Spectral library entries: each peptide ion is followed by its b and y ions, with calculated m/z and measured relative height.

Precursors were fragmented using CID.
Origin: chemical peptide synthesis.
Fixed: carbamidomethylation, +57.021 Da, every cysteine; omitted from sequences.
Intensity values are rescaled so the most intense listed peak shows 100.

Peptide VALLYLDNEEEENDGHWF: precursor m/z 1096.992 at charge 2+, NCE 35
352.166 5 y2
397.281 7 b4
489.224 7 y3
546.246 17 y4
560.344 26 b5
581.725 1 y9++
646.247 2 y10++
661.273 21 y5
673.428 29 b6
703.268 1 y11++
760.782 2 y12++
775.316 47 y6
788.455 25 b7
817.324 3 y13++
898.855 18 y14++
902.498 10 b8
904.358 55 y7
921.413 14 b16++
955.397 34 y15++
1011.939 34 y16++
1014.453 61 b17++
1031.541 40 b9
1033.401 61 y8
1047.458 5 y17++
1160.583 30 b10
1162.444 59 y9
1289.626 32 b11
1291.486 31 y10
1405.529 54 y11
1418.669 28 b12
1520.556 100 y12
1532.712 17 b13
1633.640 71 y13
1647.738 16 b14
1704.760 2 b15
1796.703 48 y14
1841.819 7 b16
1909.787 3 y15

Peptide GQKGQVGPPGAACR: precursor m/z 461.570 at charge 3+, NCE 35
175.119 1 y1
186.087 5 b2
186.106 5 b4++
239.116 1 y4++
250.135 1 b5++
299.669 4 b6++
314.182 10 b3
316.153 8 y6++
328.180 7 b7++
335.150 1 y2
364.679 100 y7++
371.204 1 b4
376.706 24 b8++
393.190 88 y8++
406.187 6 y3
425.233 4 b9++
442.724 12 y9++
453.743 4 b10++
477.224 6 y4
489.262 3 b11++
499.262 7 b5
524.780 1 b12++
534.245 12 y5
535.264 10 y11++
598.331 52 b6
599.311 40 y12++
604.796 1 b13++
631.298 89 y6
655.352 52 b7
663.341 1 y13++
728.351 12 y7
752.405 2 b8
785.372 6 y8
849.458 1 b9
884.441 1 y9
977.516 1 b11
1048.553 1 b12
1069.521 1 y11

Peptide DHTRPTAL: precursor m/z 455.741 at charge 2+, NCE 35
132.102 2 y1
203.139 4 y2
253.093 85 b2
255.625 1 b4++
279.174 1 y5++
304.151 1 b5++
304.187 1 y3
329.698 1 y6++
354.675 16 b6++
390.193 67 b7++
401.239 23 y4
510.242 23 b4
557.341 26 y5
607.295 1 b5
658.388 100 y6
708.342 3 b6
779.379 10 b7

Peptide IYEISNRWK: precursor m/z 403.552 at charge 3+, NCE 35
147.113 1 y1
167.100 1 y2++
245.150 1 y3++
277.155 13 b2
302.172 1 y4++
333.192 1 y2
345.688 2 y5++
438.732 1 b7++
466.751 81 y7++
489.293 1 y3
519.281 1 b4
531.772 1 b8++
548.283 100 y8++
603.336 1 y4
606.313 1 b5
690.368 1 y5
720.356 1 b6
803.452 1 y6
876.457 1 b7
932.495 1 y7